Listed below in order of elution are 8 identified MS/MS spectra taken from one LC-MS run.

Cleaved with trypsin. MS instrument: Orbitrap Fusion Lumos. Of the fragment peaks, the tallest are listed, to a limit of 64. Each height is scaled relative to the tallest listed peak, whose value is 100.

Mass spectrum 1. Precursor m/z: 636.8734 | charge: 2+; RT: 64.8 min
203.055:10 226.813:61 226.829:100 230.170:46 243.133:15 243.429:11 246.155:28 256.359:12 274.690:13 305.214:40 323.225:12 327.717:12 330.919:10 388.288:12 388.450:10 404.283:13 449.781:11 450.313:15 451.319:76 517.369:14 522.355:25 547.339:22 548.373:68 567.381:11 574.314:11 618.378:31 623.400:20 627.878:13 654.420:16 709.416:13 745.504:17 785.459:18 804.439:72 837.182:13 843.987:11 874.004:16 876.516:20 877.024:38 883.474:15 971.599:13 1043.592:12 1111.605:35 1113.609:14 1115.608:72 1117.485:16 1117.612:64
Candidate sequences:
1) [+304.2071]-VLHMLEAR (0.90)
Error: -1.7 ppm
Assignments:
203.055 10 unassigned
226.813 61 unassigned
226.829 100 unassigned
230.170 46 unassigned
243.133 15 unassigned
243.429 11 unassigned
246.155 28 y2+
256.359 12 unassigned
274.690 13 unassigned
305.214 40 intact tag
323.225 12 unassigned
327.717 12 unassigned
330.919 10 unassigned
388.288 12 unassigned
388.450 10 unassigned
404.283 13 b1+
449.781 11 b5++
450.313 15 unassigned
451.319 76 unassigned
517.369 14 b2+
522.355 25 unassigned
547.339 22 unassigned
548.373 68 unassigned
567.381 11 unassigned
574.314 11 unassigned
618.378 31 unassigned
623.400 20 unassigned
627.878 13 precursor-H2O++
654.420 16 b3+
709.416 13 unassigned
745.504 17 unassigned
785.459 18 b4+
804.439 72 unassigned
837.182 13 unassigned
843.987 11 unassigned
874.004 16 unassigned
876.516 20 unassigned
877.024 38 unassigned
883.474 15 unassigned
971.599 13 unassigned
1043.592 12 unassigned
1111.605 35 unassigned
1113.609 14 unassigned
1115.608 72 unassigned
1117.485 16 unassigned
1117.612 64 unassigned

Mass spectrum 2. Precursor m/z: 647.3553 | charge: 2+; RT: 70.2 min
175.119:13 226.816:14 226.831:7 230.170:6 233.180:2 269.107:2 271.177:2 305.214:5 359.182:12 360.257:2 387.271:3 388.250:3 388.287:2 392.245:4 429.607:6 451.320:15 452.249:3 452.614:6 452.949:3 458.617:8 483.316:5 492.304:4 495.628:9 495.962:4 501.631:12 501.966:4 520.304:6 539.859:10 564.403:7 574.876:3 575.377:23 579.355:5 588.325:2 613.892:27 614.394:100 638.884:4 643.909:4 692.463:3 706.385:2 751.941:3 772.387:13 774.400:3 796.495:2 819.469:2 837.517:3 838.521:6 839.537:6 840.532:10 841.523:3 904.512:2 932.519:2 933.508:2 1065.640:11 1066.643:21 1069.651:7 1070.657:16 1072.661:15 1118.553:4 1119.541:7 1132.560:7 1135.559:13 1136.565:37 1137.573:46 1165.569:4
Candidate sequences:
1) [+304.2071]-SQWLGGWR (0.90)
Error: +0.8 ppm
Assignments:
175.119 13 y1+
226.816 14 unassigned
226.831 7 unassigned
230.170 6 unassigned
233.180 2 unassigned
269.107 2 unassigned
271.177 2 unassigned
305.214 5 intact tag
359.182 12 unassigned
360.257 2 unassigned
387.271 3 unassigned
388.250 3 unassigned
388.287 2 unassigned
392.245 4 b1+
429.607 6 unassigned
451.320 15 unassigned
452.249 3 unassigned
452.614 6 unassigned
452.949 3 unassigned
458.617 8 unassigned
483.316 5 unassigned
492.304 4 a2+
495.628 9 unassigned
495.962 4 unassigned
501.631 12 unassigned
501.966 4 unassigned
520.304 6 b2+
539.859 10 unassigned
564.403 7 unassigned
574.876 3 unassigned
575.377 23 unassigned
579.355 5 unassigned
588.325 2 y5+
613.892 27 unassigned
614.394 100 unassigned
638.884 4 unassigned
643.909 4 unassigned
692.463 3 unassigned
706.385 2 b3+
751.941 3 unassigned
772.387 13 unassigned
774.400 3 y6+
796.495 2 unassigned
819.469 2 b4+
837.517 3 unassigned
838.521 6 unassigned
839.537 6 unassigned
840.532 10 unassigned
841.523 3 unassigned
904.512 2 unassigned
932.519 2 unassigned
933.508 2 b6+
1065.640 11 unassigned
1066.643 21 unassigned
1069.651 7 unassigned
1070.657 16 unassigned
1072.661 15 unassigned
1118.553 4 unassigned
1119.541 7 unassigned
1132.560 7 unassigned
1135.559 13 unassigned
1136.565 37 unassigned
1137.573 46 unassigned
1165.569 4 unassigned

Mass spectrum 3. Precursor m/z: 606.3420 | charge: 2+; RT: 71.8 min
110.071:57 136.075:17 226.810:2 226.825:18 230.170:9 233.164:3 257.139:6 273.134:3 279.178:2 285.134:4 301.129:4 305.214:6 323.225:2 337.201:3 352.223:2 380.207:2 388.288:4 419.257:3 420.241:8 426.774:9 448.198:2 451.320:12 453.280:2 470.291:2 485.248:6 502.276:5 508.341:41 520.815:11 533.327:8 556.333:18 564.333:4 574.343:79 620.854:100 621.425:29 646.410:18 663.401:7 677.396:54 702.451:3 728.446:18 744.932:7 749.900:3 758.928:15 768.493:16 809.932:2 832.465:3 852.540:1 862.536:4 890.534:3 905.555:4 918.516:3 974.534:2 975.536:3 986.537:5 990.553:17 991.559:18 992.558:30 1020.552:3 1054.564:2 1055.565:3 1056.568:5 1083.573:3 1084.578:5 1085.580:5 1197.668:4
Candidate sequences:
1) [+304.2071]-DLLPFM[+15.9949]R (0.90)
Error: -0.8 ppm
Assignments:
110.071 57 unassigned
136.075 17 unassigned
226.810 2 unassigned
226.825 18 unassigned
230.170 9 unassigned
233.164 3 unassigned
257.139 6 unassigned
273.134 3 unassigned
279.178 2 unassigned
285.134 4 unassigned
301.129 4 unassigned
305.214 6 intact tag
323.225 2 unassigned
337.201 3 unassigned
352.223 2 unassigned
380.207 2 unassigned
388.288 4 unassigned
419.257 3 unassigned
420.241 8 b1+
426.774 9 unassigned
448.198 2 unassigned
451.320 12 unassigned
453.280 2 unassigned
470.291 2 unassigned
485.248 6 unassigned
502.276 5 y4-CH4SO+
508.341 41 unassigned
520.815 11 unassigned
533.327 8 b2+
556.333 18 unassigned
564.333 4 unassigned
574.343 79 precursor-CH4SO++
620.854 100 unassigned
621.425 29 unassigned
646.410 18 b3+
663.401 7 unassigned
677.396 54 unassigned
702.451 3 unassigned
728.446 18 y6-CH4SO+
744.932 7 unassigned
749.900 3 unassigned
758.928 15 unassigned
768.493 16 unassigned
809.932 2 unassigned
832.465 3 unassigned
852.540 1 unassigned
862.536 4 a5+
890.534 3 b5+
905.555 4 unassigned
918.516 3 unassigned
974.534 2 unassigned
975.536 3 unassigned
986.537 5 unassigned
990.553 17 unassigned
991.559 18 unassigned
992.558 30 unassigned
1020.552 3 unassigned
1054.564 2 unassigned
1055.565 3 unassigned
1056.568 5 unassigned
1083.573 3 unassigned
1084.578 5 unassigned
1085.580 5 unassigned
1197.668 4 unassigned

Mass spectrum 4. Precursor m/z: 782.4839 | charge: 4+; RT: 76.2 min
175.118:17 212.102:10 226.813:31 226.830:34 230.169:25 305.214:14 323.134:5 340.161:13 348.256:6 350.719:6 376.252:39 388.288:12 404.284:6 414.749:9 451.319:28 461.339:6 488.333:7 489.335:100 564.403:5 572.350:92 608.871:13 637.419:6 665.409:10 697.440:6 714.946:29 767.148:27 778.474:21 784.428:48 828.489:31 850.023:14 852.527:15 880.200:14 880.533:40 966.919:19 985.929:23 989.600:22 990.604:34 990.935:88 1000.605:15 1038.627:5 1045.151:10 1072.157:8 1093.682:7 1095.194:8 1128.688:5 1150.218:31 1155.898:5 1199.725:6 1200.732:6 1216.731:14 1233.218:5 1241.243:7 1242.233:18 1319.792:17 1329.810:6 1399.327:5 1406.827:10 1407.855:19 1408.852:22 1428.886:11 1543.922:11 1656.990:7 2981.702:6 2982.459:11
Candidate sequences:
1) [+304.2071]-ALPNQPIK[+304.2071]LDVIK[+304.2071]PDGQVLR (0.99)
Error: -1.4 ppm
Assignments:
175.118 17 y1+
212.102 10 int PN
226.813 31 unassigned
226.830 34 unassigned
230.169 25 unassigned
305.214 14 intact tag
323.134 5 unassigned
340.161 13 int PNQ
348.256 6 a1+
350.719 6 unassigned
376.252 39 b1+
388.288 12 unassigned
404.284 6 unassigned
414.749 9 unassigned
451.319 28 unassigned
461.339 6 a2+
488.333 7 unassigned
489.335 100 b2+
564.403 5 unassigned
572.350 92 y5+
608.871 13 y8++
637.419 6 unassigned
665.409 10 y9++
697.440 6 unassigned
714.946 29 y10++
767.148 27 y15+++
778.474 21 unassigned
784.428 48 y7+
828.489 31 b5+
850.023 14 b10++
852.527 15 b15+++
880.200 14 y18+++
880.533 40 y18+++ iso1
966.919 19 unassigned
985.929 23 unassigned
989.600 22 unassigned
990.604 34 unassigned
990.935 88 unassigned
1000.605 15 unassigned
1038.627 5 b7+
1045.151 10 y13++
1072.157 8 unassigned
1093.682 7 unassigned
1095.194 8 unassigned
1128.688 5 unassigned
1150.218 31 y15++
1155.898 5 unassigned
1199.725 6 unassigned
1200.732 6 unassigned
1216.731 14 y8+
1233.218 5 unassigned
1241.243 7 unassigned
1242.233 18 unassigned
1319.792 17 y18++
1329.810 6 y9+
1399.327 5 unassigned
1406.827 10 unassigned
1407.855 19 unassigned
1408.852 22 unassigned
1428.886 11 y10+
1543.922 11 y11+
1656.990 7 y12+
2981.702 6 unassigned
2982.459 11 unassigned

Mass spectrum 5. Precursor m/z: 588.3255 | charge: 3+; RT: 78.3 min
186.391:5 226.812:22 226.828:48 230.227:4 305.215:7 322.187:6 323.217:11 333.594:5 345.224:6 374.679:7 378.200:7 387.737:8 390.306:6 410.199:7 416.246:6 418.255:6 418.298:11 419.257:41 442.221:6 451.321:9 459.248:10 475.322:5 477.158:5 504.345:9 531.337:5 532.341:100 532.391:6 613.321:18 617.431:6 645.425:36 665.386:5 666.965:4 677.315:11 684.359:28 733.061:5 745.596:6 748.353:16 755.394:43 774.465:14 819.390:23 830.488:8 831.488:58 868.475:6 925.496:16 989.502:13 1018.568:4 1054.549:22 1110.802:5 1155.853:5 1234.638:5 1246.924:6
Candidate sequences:
1) [+304.2071]-NLIEGIAAAM[+15.9949]HFR (0.99)
Error: +1.5 ppm
Assignments:
186.391 5 unassigned
226.812 22 unassigned
226.828 48 unassigned
230.227 4 unassigned
305.215 7 intact tag
322.187 6 y2+
323.217 11 unassigned
333.594 5 unassigned
345.224 6 unassigned
374.679 7 y6++
378.200 7 y7-CH4SO++
387.737 8 unassigned
390.306 6 unassigned
410.199 7 y7++
416.246 6 unassigned
418.255 6 unassigned
418.298 11 unassigned
419.257 41 b1+
442.221 6 y3-NH3+
451.321 9 unassigned
459.248 10 y3+
475.322 5 unassigned
477.158 5 unassigned
504.345 9 a2+
531.337 5 unassigned
532.341 100 b2+
532.391 6 unassigned
613.321 18 y5-CH4SO+
617.431 6 a3+
645.425 36 b3+
665.386 5 unassigned
666.965 4 unassigned
677.315 11 y5+
684.359 28 y6-CH4SO+
733.061 5 unassigned
745.596 6 unassigned
748.353 16 y6+
755.394 43 y7-CH4SO+
774.465 14 b4+
819.390 23 y7+
830.488 8 unassigned
831.488 58 b5+
868.475 6 y8-CH4SO+
925.496 16 y9-CH4SO+
989.502 13 y9+
1018.568 4 unassigned
1054.549 22 unassigned
1110.802 5 unassigned
1155.853 5 unassigned
1234.638 5 unassigned
1246.924 6 unassigned

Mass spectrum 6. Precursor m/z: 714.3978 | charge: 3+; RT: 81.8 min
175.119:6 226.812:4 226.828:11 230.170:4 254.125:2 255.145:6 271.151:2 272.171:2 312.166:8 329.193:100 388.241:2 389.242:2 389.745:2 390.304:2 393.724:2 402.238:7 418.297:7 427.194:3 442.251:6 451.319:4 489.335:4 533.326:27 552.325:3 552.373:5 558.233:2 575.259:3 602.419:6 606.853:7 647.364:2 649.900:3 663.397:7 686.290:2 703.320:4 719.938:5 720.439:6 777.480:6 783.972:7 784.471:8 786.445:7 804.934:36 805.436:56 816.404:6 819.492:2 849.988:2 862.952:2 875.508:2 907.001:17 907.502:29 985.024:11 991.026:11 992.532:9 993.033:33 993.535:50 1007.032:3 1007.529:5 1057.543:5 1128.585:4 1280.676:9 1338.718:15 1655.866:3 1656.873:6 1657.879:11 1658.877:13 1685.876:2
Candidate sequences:
1) [+304.2071]-LDNRPLAQLLQMDGPR (0.99)
Error: -1.5 ppm
Assignments:
175.119 6 y1+
226.812 4 unassigned
226.828 11 unassigned
230.170 4 unassigned
254.125 2 unassigned
255.145 6 y2-NH3+
271.151 2 int NR
272.171 2 y2+
312.166 8 y3-NH3+
329.193 100 y3+
388.241 2 unassigned
389.242 2 unassigned
389.745 2 unassigned
390.304 2 a1+
393.724 2 b4-NH3++
402.238 7 b4++
418.297 7 b1+
427.194 3 y4-NH3+
442.251 6 b5-NH3++
451.319 4 unassigned
489.335 4 unassigned
533.326 27 b2+
552.325 3 unassigned
552.373 5 unassigned
558.233 2 y5-NH3+
575.259 3 y5+
602.419 6 unassigned
606.853 7 b8++
647.364 2 b3+
649.900 3 unassigned
663.397 7 b9++
686.290 2 y6-NH3+
703.320 4 y6+
719.938 5 b10++
720.439 6 b10++ iso1
777.480 6 unassigned
783.972 7 b11++
784.471 8 b11++ iso1
786.445 7 b4-NH3+
804.934 36 y14++
805.436 56 y14++ iso1
816.404 6 y7+
819.492 2 unassigned
849.988 2 unassigned
862.952 2 unassigned
875.508 2 unassigned
907.001 17 b13++
907.502 29 b13++ iso1
985.024 11 unassigned
991.026 11 unassigned
992.532 9 unassigned
993.033 33 unassigned
993.535 50 unassigned
1007.032 3 unassigned
1007.529 5 unassigned
1057.543 5 y9+
1128.585 4 y10+
1280.676 9 unassigned
1338.718 15 y12+
1655.866 3 unassigned
1656.873 6 unassigned
1657.879 11 unassigned
1658.877 13 unassigned
1685.876 2 unassigned

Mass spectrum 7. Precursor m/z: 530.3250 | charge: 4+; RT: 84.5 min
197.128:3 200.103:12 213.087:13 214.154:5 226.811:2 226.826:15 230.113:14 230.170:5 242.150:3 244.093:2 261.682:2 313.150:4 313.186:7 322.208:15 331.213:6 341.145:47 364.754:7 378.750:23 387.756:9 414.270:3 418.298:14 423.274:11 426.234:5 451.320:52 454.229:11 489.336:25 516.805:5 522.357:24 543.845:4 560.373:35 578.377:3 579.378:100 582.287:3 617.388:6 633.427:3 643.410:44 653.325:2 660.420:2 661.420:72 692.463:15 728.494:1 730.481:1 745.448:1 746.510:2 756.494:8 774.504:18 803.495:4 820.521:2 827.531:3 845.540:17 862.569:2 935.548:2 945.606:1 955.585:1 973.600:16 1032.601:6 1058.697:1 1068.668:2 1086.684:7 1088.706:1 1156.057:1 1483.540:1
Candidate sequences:
1) [+304.2071]-LAATIAQLPDQIGAK[+304.2071] (0.99)
Error: +0.2 ppm
Assignments:
197.128 3 unassigned
200.103 12 int AQ
213.087 13 int PD
214.154 5 int QL-CO
226.811 2 unassigned
226.826 15 unassigned
230.113 14 unassigned
230.170 5 unassigned
242.150 3 int QL
244.093 2 int DQ
261.682 2 y2++
313.150 4 unassigned
313.186 7 int IAQ
322.208 15 unassigned
331.213 6 unassigned
341.145 47 int PDQ
364.754 7 unassigned
378.750 23 unassigned
387.756 9 unassigned
414.270 3 unassigned
418.298 14 b1+
423.274 11 unassigned
426.234 5 unassigned
451.320 52 y1+
454.229 11 int QLPD
489.336 25 b2+
516.805 5 y7++
522.357 24 y2+
543.845 4 unassigned
560.373 35 b3+
578.377 3 unassigned
579.378 100 y3+
582.287 3 int PDQIGA
617.388 6 unassigned
633.427 3 a4+
643.410 44 b4-H2O+
653.325 2 unassigned
660.420 2 unassigned
661.420 72 b4+
692.463 15 y4+
728.494 1 unassigned
730.481 1 unassigned
745.448 1 unassigned
746.510 2 a5+
756.494 8 b5-H2O+
774.504 18 b5+
803.495 4 y5-NH3+
820.521 2 y5+
827.531 3 b6-H2O+
845.540 17 b6+
862.569 2 unassigned
935.548 2 y6+
945.606 1 a7+
955.585 1 b7-H2O+
973.600 16 b7+
1032.601 6 y7+
1058.697 1 unassigned
1068.668 2 b8-H2O+
1086.684 7 b8+
1088.706 1 unassigned
1156.057 1 unassigned
1483.540 1 unassigned

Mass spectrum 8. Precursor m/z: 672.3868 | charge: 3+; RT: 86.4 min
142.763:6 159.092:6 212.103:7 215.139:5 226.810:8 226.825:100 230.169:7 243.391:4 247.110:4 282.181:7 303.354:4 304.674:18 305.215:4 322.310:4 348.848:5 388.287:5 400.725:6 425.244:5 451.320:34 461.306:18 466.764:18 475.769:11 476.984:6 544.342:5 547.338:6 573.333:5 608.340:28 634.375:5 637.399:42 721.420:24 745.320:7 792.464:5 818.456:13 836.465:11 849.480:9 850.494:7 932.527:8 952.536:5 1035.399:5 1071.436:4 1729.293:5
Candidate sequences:
1) [+304.2071]-GVM[+15.9949]LQTLDSLWK[+304.2071] (0.99)
Error: -1.6 ppm
Assignments:
142.763 6 unassigned
159.092 6 imm. W
212.103 7 unassigned
215.139 5 unassigned
226.810 8 unassigned
226.825 100 unassigned
230.169 7 unassigned
243.391 4 unassigned
247.110 4 unassigned
282.181 7 unassigned
303.354 4 unassigned
304.674 18 unassigned
305.215 4 intact tag
322.310 4 unassigned
348.848 5 unassigned
388.287 5 unassigned
400.725 6 unassigned
425.244 5 unassigned
451.320 34 y1+
461.306 18 b2+
466.764 18 unassigned
475.769 11 unassigned
476.984 6 unassigned
544.342 5 b3-CH4SO+
547.338 6 unassigned
573.333 5 unassigned
608.340 28 b3+
634.375 5 unassigned
637.399 42 y2+
721.420 24 b4+
745.320 7 unassigned
792.464 5 unassigned
818.456 13 y11-H2O++
836.465 11 unassigned
849.480 9 b5+
850.494 7 unassigned
932.527 8 b6-H2O+
952.536 5 y5+
1035.399 5 unassigned
1071.436 4 unassigned
1729.293 5 unassigned